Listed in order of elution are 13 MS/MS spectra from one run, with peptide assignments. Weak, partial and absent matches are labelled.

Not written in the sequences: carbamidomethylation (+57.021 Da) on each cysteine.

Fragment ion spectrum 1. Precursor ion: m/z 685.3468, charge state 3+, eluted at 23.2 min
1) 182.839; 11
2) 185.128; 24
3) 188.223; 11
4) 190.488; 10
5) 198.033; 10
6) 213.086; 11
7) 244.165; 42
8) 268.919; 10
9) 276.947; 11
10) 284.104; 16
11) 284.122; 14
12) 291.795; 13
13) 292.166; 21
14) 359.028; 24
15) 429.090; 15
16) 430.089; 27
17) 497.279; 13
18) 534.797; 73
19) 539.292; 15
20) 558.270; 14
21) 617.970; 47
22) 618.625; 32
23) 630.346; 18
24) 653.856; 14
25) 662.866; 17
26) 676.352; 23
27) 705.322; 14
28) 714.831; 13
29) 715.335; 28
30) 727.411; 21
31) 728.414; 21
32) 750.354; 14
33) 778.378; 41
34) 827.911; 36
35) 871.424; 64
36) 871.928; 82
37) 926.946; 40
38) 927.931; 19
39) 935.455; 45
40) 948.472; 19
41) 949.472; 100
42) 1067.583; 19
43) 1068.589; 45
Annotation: y5 = 497.279 | y14 2+ = 778.378 | y15 2+ = 827.911 | y16 2+ = 871.424 | y17 2+ = 935.455 | b2 = 185.128 | y17-NH3 2+ = 926.946 | y16 2+ isotope = 871.928
Sequence: AIQSVMARPACKDEAHAAK (confidence 0.90)
Elemental formula: C85H144N28O27S2
Precursor mass error: -0.6 ppm
Explained intensity: 30%
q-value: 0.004
Taxon: Chaetomium thermophilum

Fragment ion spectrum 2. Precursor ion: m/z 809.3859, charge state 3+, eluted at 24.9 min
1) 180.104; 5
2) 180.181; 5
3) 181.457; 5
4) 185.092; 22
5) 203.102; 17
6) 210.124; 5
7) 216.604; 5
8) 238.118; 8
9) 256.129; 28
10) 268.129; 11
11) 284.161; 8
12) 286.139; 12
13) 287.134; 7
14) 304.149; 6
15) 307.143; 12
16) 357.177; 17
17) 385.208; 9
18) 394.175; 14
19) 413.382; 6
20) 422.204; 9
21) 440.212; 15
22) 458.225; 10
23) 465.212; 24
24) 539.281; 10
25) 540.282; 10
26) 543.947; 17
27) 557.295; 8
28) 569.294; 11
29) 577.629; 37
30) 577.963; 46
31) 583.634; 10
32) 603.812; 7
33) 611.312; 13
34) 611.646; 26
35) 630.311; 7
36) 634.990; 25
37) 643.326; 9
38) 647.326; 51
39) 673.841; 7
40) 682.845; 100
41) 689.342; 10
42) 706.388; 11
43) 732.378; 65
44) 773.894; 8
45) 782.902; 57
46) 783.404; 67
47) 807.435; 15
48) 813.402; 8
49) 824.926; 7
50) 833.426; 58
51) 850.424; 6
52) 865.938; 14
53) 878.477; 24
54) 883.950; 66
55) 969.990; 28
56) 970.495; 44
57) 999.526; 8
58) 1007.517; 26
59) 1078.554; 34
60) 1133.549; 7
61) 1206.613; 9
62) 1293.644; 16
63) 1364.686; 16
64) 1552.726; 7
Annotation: -
Sequence: unknown

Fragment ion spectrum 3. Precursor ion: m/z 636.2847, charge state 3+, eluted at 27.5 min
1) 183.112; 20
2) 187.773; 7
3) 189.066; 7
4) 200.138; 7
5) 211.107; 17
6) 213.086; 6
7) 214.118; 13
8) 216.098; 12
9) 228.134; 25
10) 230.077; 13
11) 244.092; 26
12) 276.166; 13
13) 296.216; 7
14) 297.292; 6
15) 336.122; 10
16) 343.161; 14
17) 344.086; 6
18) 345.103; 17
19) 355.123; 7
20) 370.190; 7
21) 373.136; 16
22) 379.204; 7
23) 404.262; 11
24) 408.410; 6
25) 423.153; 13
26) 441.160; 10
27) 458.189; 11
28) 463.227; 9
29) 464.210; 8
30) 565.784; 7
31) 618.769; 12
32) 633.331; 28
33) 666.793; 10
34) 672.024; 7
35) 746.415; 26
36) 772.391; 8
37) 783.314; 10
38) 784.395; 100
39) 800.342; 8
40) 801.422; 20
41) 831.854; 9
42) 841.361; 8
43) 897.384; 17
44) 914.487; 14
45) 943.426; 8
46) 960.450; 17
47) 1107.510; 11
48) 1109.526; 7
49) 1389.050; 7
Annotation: -
Sequence: none found

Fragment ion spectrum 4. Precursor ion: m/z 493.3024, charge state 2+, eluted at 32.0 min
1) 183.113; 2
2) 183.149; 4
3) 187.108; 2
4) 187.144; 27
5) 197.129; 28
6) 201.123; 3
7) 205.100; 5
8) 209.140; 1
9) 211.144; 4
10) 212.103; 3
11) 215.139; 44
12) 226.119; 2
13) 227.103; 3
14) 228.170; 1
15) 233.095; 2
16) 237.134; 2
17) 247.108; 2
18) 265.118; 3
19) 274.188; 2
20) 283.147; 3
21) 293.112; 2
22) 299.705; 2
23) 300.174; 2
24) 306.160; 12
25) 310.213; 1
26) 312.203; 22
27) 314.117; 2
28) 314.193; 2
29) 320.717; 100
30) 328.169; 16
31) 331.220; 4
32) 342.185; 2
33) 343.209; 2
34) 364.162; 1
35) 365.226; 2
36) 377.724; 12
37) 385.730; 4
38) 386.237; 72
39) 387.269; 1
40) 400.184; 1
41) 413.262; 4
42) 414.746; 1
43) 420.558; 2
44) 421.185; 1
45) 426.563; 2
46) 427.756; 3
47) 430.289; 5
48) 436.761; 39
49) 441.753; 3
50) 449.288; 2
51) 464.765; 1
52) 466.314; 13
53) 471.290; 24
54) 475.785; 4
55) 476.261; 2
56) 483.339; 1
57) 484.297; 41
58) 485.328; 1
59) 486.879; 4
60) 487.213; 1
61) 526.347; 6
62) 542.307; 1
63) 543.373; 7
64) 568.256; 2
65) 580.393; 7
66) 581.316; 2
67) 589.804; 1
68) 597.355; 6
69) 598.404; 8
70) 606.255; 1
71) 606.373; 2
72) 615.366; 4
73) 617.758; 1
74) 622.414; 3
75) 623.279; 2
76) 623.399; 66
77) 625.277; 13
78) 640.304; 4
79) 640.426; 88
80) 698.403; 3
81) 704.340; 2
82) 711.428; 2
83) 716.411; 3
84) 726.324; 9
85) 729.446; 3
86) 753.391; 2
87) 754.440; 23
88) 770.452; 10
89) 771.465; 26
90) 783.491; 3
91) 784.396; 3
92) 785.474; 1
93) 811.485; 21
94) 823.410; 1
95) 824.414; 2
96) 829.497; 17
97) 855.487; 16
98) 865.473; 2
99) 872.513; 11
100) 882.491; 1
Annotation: y2 = 331.220 | y3 = 430.289 | y4 = 543.373 | y5 = 640.426 | y5 2+ = 320.717 | y6 = 771.465 | y6 2+ = 386.237 | y7 = 872.513 | y7 2+ = 436.761 | b2 = 215.139 | b7 = 811.485 | y2-NH3 = 314.193 | y3-NH3 = 413.262 | y4-NH3 = 526.347 | y5-NH3 = 623.399 | y5-NH3 2+ = 312.203 | y6-NH3 = 754.440 | y6-NH3 2+ = 377.724 | y7-NH3 = 855.487 | y7-H2O 2+ = 427.756 | b2-H2O = 197.129 | b3-H2O = 328.169 | a2 = 187.144 | a7 = 783.491 | prec-H2O 2+ = 484.297 | int(PL-CO) = 183.149 | int(TM-CO) = 205.100 | int(PL) = 211.144 | int(TM) = 233.095 | int(PLV) = 310.213 | int(MPL) = 342.185 | int(PLVR) = 466.314
Sequence: LTMPLVRR (confidence 0.98)
Elemental formula: C43H80N14O10S
Precursor mass error: -0.0 ppm
Explained intensity: 76%
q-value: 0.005
Taxon: Chaetomium thermophilum

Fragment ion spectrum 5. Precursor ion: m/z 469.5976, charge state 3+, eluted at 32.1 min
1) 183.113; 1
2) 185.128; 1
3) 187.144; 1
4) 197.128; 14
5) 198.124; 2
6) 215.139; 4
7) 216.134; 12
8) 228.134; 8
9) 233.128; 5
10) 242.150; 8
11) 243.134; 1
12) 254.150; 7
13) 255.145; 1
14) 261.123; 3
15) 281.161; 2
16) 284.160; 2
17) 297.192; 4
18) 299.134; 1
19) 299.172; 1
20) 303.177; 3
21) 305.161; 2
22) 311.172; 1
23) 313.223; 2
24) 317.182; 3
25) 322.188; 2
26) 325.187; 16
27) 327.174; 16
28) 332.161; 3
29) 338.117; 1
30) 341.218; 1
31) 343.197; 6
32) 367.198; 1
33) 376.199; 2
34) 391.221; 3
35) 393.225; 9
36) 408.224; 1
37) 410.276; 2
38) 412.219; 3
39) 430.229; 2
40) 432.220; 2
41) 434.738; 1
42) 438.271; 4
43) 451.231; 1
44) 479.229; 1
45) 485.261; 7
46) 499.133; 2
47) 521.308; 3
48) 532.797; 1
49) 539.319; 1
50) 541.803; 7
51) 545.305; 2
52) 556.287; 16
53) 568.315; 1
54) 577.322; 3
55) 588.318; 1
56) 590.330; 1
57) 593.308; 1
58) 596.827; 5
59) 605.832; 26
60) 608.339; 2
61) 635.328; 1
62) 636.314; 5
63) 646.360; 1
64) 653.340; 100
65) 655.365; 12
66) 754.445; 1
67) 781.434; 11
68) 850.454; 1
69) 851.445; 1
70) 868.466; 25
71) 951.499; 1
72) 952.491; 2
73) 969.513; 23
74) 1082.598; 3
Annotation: -
Sequence: unassigned

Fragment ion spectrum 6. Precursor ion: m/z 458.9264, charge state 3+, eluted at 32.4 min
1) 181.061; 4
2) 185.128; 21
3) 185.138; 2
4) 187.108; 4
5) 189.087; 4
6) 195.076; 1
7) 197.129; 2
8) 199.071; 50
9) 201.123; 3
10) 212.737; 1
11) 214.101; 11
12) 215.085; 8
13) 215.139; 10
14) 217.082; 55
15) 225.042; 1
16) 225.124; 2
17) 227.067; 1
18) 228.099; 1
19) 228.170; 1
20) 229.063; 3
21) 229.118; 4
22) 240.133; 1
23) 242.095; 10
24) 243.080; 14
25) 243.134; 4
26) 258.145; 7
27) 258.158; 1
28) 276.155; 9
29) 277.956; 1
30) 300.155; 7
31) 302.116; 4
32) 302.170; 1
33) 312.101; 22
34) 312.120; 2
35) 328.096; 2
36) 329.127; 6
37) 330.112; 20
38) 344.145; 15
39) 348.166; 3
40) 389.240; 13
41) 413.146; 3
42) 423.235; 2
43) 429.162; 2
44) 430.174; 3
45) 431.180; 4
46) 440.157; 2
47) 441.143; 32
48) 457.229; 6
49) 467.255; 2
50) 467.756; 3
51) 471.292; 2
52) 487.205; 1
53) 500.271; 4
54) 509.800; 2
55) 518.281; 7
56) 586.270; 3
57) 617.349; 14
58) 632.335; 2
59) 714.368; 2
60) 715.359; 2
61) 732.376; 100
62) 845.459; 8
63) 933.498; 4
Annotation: -
Sequence: no confident match
Seems to contain ions of: ALDVELEK, charge 2, m/z 458.75; its peaks: b2 = 185.128 | y2 = 276.155 | b3 = 300.155 | y3 = 389.240 | y4 = 518.281 | y5 = 617.349 | y6 = 732.376 | y7 = 845.459

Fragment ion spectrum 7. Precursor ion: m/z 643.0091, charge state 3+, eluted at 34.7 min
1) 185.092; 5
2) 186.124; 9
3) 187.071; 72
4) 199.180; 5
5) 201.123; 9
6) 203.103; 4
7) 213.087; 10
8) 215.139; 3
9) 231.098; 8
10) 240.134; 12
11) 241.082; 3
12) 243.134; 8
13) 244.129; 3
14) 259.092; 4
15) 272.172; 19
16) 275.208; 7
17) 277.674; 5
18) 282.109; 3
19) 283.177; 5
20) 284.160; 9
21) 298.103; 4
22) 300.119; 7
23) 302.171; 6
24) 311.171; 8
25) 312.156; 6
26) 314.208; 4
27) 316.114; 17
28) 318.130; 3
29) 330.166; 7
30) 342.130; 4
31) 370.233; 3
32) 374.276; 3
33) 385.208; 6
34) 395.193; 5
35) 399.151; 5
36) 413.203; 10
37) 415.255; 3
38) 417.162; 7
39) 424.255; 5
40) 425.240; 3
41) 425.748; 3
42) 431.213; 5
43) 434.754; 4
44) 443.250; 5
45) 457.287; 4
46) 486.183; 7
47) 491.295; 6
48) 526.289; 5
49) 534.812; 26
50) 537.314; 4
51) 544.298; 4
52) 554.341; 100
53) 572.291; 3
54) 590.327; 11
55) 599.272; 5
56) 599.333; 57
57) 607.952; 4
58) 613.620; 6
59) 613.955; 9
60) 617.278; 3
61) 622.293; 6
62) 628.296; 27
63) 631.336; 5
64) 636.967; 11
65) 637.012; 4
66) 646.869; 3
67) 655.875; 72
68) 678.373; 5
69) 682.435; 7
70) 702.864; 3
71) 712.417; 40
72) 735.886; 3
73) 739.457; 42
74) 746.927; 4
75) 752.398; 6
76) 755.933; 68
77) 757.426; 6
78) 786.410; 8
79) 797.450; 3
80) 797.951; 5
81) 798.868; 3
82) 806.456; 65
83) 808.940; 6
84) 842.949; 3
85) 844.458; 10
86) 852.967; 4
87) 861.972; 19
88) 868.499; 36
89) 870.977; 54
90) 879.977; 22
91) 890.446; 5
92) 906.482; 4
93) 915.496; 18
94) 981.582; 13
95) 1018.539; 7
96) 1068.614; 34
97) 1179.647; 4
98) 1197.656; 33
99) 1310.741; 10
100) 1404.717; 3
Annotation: -
Sequence: no peptide assigned

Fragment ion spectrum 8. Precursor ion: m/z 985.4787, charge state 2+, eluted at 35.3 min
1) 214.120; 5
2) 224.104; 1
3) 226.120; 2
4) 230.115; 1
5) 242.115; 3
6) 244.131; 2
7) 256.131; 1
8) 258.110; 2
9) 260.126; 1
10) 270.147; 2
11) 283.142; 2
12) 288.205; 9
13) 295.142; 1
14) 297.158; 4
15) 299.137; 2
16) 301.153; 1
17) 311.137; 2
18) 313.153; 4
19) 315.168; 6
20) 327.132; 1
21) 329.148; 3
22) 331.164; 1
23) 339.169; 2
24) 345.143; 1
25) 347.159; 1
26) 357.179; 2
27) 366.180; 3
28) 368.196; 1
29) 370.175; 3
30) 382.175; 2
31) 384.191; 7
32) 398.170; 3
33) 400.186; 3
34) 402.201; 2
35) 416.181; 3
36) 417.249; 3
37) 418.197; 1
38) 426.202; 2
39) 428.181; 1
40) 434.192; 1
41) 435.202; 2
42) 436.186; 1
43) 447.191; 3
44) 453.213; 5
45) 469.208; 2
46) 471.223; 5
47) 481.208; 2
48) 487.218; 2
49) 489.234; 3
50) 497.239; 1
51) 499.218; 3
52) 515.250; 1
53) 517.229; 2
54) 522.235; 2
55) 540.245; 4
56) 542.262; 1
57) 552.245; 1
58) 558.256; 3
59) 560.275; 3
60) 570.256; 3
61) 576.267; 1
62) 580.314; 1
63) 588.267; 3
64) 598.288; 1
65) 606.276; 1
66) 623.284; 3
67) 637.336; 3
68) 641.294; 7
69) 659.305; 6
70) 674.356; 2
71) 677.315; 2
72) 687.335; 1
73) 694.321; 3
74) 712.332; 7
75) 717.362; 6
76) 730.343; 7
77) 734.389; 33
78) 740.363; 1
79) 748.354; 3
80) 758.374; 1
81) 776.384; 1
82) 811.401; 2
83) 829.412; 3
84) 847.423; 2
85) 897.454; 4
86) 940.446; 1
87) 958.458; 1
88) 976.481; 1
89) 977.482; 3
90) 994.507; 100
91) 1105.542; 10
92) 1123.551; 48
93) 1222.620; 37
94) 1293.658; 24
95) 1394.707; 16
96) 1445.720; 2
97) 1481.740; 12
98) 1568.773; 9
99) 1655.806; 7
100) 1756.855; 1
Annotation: -
Sequence: unidentified

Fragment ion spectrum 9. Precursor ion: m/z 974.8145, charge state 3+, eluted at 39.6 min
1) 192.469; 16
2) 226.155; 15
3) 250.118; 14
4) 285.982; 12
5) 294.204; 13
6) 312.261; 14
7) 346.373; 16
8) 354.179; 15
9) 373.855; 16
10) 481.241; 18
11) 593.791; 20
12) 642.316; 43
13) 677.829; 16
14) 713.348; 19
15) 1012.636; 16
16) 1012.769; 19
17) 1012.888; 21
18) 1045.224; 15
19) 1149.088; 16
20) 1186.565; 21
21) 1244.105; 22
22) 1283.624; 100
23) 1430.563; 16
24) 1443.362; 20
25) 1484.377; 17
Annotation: -
Sequence: no reliable match

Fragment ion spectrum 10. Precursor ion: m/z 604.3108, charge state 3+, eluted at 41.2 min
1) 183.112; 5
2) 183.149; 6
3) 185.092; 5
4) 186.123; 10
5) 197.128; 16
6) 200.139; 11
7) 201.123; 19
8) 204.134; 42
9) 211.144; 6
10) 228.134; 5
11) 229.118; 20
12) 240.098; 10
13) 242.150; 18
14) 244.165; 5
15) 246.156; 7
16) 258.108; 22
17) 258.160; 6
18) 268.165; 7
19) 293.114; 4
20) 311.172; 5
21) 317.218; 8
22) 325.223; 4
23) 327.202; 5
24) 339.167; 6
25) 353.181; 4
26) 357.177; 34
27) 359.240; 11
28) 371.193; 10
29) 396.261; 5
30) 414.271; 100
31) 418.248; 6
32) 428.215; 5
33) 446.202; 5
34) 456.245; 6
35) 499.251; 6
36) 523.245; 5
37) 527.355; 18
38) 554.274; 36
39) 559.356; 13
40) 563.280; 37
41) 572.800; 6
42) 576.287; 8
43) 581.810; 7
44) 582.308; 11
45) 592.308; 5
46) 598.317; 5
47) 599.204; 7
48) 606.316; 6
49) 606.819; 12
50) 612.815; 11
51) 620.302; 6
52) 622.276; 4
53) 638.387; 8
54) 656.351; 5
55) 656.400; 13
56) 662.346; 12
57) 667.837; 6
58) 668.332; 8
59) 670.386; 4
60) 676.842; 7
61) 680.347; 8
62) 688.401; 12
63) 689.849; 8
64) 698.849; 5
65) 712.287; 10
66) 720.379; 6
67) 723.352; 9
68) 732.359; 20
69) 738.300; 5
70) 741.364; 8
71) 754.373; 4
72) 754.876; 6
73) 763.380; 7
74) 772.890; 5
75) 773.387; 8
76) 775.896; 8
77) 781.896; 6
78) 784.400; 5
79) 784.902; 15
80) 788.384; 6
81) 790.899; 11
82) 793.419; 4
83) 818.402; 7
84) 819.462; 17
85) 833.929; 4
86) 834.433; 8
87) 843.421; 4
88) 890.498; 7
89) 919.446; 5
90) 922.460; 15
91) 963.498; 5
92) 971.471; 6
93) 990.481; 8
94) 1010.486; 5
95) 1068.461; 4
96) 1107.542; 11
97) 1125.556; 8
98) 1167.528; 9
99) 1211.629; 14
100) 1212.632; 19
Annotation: -
Sequence: unknown

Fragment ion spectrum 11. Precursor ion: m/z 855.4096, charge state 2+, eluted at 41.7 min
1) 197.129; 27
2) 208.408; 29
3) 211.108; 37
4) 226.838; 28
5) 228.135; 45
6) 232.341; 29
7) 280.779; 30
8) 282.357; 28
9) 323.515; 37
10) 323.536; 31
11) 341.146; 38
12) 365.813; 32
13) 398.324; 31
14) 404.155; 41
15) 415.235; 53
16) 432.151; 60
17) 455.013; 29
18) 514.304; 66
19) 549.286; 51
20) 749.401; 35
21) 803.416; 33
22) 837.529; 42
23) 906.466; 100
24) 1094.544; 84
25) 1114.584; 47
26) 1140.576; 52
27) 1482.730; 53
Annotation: -
Sequence: unknown

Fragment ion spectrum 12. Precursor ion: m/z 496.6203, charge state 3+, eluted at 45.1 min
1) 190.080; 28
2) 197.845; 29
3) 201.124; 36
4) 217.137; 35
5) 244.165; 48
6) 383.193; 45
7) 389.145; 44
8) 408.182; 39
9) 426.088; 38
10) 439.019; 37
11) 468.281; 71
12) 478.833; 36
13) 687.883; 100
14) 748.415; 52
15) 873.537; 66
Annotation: y2 = 244.165 | y8 = 873.537 | y12 2+ = 687.883 | b2 = 201.124 | int(SDW) = 389.145
Sequence: LSDWLKSLITSPK (confidence 0.85)
Elemental formula: C69H114N16O20
Precursor mass error: -0.3 ppm
Explained intensity: 42%
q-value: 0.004
Taxon: Chaetomium thermophilum

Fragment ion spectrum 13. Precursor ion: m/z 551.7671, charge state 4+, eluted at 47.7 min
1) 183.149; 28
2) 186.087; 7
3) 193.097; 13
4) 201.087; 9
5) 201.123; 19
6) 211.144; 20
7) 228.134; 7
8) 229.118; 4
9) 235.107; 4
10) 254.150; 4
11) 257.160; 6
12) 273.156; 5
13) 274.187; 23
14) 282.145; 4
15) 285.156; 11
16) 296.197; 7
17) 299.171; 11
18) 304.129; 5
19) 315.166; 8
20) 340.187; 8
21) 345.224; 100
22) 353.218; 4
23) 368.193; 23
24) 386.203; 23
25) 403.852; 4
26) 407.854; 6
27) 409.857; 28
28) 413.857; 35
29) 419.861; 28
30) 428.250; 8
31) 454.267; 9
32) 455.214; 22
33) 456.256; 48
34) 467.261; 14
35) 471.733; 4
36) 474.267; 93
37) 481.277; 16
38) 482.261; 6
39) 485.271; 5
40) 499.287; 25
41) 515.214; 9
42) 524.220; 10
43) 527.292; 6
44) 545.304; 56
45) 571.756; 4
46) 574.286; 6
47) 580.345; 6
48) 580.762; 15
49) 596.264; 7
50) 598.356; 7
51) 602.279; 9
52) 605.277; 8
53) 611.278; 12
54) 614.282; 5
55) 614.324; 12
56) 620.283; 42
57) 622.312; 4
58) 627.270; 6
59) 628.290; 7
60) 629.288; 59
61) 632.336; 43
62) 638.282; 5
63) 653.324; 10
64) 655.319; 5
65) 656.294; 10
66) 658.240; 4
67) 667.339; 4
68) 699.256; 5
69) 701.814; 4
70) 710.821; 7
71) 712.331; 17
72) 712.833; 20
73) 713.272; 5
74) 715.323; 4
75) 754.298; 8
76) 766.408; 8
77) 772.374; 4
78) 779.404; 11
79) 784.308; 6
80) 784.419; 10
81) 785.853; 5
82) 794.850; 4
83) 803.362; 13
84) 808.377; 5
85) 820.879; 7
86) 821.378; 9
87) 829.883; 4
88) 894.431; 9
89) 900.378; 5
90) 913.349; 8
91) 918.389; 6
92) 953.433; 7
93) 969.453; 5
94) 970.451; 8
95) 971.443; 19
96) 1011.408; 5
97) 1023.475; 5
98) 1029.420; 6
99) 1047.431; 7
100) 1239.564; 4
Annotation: -
Sequence: unknown

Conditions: The specimen is from Thermochaetoides thermophila. The sample: material: purified mitochondrial complex I. Digestion of the proteins employed trypsin. Precursors were fragmented using HCD; instrument: Orbitrap Fusion Lumos.